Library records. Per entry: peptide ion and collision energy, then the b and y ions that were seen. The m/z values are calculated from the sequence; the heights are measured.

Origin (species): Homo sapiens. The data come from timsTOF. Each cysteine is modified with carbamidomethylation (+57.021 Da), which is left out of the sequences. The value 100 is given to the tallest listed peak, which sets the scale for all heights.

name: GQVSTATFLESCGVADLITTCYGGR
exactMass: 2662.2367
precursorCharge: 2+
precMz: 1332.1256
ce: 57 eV
mz: [452.225,544.273,612.256,713.304,792.389,814.351,905.473,927.435,1034.515,1040.519,1155.546,1226.583,1281.578,1382.673,1623.732]
intensity: [51,52,59,41,45,74,53,67,9,35,33,100,10,38,47]
ann: ["y4","b6","y5","y6","b8","y7","b9","y8","b10","y9","y10","y11","b12","y13","b16"]

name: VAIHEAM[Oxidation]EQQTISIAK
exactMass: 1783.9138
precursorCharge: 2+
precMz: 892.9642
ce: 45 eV
mz: [418.266,531.350,888.515,897.413,1164.593]
intensity: [100,32,44,42,63]
ann: ["y4","y5","y8","b8","y10"]

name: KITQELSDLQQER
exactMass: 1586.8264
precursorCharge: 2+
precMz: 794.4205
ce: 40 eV
mz: [343.234,560.279,673.363,713.419,875.422,915.478,988.506,1117.548,1245.607,1346.655,1413.722]
intensity: [43,37,84,18,33,100,33,34,30,16,6]
ann: ["b3","y4","y5","b6","y7","b8","y8","y9","y10","y11","b12"]

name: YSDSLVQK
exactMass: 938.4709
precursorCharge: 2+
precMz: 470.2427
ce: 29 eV
mz: [251.103,275.171,374.240,453.162,487.324,566.246,574.356,665.314,689.383,776.415]
intensity: [38,18,78,25,23,20,56,22,56,100]
ann: ["b2","y2","y3","b4","y4","b5","y5","b6","y6","y7"]

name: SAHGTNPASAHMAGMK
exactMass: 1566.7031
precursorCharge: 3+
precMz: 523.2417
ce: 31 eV
mz: [296.135,335.175,406.212,452.212,516.236,537.252,568.247,581.757,636.795,665.300,674.311,736.337,745.348,823.369,832.380,894.406]
intensity: [41,94,43,46,87,95,100,52,65,35,40,35,30,28,52,48]
ann: ["b3","y3","y4","y9(2+)","b11(2+)","y5","b6","b12(2+)","y13(2+)","b7","y6","b8","y7","b9","y8","b10"]

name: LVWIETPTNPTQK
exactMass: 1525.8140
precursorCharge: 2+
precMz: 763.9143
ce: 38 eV
mz: [399.239,473.272,512.323,587.315,641.366,688.362,742.413,785.415,839.466,886.463,1015.505,1054.557,1128.589,1314.669]
intensity: [52,100,17,61,44,55,34,51,12,35,88,32,23,62]
ann: ["b3","y4","b4","y5","b5","y6","b6","y7","b7","y8","y9","b9","y10","y11"]

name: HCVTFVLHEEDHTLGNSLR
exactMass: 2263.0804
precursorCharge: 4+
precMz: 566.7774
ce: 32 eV
mz: [298.097,375.235,397.165,449.249,489.278,497.750,498.213,546.299,626.793,635.805,645.281,659.383,684.306,704.334,744.350,752.836,760.431,760.876,803.359,810.410,857.434,883.945,897.490,934.469,1012.517,1141.560]
intensity: [19,17,14,33,25,30,20,66,29,28,51,100,48,45,28,27,41,24,27,19,3,18,23,8,23,17]
ann: ["b2","y3","b3","y8(2+)","y4","b8(2+)","b4","y5","b10(2+)","y11(2+)","b5","y6","b11(2+)","y12(2+)","b6","b12(2+)","y7","y13(2+)","b13(2+)","y14(2+)","b7","y15(2+)","y8","y16(2+)","y9","y10"]

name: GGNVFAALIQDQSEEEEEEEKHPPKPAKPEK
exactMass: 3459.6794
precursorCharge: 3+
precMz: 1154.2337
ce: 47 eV
mz: [328.162,475.230,546.267,617.304,669.393,730.388,757.920,843.472,991.594,1086.558,1245.585,1458.217,1493.736]
intensity: [36,60,54,88,72,74,66,54,100,48,53,33,85]
ann: ["b4","b5","b6","b7","y6","b8","y13(2+)","b9","y9","b11","y21(2+)","y25(2+)","y26(2+)"]

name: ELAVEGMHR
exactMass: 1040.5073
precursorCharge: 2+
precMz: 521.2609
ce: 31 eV
mz: [243.134,312.178,314.171,413.239,443.218,500.240,599.304,629.282,728.351,730.344,799.388,912.472]
intensity: [18,9,35,13,6,92,7,58,43,8,100,13]
ann: ["b2","y2","b3","b4","y3","y4","b6","y5","y6","b7","y7","y8"]

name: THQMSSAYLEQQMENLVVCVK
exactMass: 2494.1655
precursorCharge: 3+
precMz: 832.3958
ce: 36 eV
mz: [406.212,505.280,510.234,585.245,604.349,610.312,702.814,743.314,831.476,906.377,960.518,1091.559,1148.504]
intensity: [60,100,74,36,22,85,100,86,57,97,60,24,58]
ann: ["y3","y4","b9(2+)","b5","y5","y10(2+)","b12(2+)","b7","y7","b8","y8","y9","b10"]

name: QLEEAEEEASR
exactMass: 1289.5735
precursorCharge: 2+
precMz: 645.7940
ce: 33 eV
mz: [262.151,371.193,462.231,500.235,591.273,700.315,720.316,791.353,920.396,958.400,1049.438,1162.522]
intensity: [82,90,75,65,100,19,21,85,55,37,50,49]
ann: ["y2","b3","y4","b4","y5","b6","y6","y7","y8","b8","y9","y10"]

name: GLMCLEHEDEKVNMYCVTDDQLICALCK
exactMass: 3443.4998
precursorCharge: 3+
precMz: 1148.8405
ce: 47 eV
mz: [491.265,651.295,704.311,798.365,925.400,1005.415,1162.986,1180.541,1336.624]
intensity: [22,98,100,64,69,64,32,42,29]
ann: ["y4","y5","b6","y13(2+)","b15(2+)","b16(2+)","b19(2+)","y19(2+)","y11"]